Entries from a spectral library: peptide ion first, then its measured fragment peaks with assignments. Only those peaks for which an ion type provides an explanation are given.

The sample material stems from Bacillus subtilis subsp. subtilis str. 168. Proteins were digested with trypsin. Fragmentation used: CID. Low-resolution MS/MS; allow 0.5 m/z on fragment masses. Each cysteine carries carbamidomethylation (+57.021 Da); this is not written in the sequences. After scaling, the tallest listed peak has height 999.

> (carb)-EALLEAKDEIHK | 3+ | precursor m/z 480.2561
173.01 82 b1
244.01 39 b2
357.04 23 b3
420.67 38 y7²⁺
541.98 294 y9²⁺
598.48 226 y10²⁺
634.05 999 y11²⁺
641.40 22 y5
769.43 33 y6
770.52 18 y6+i
Confidence: 0.85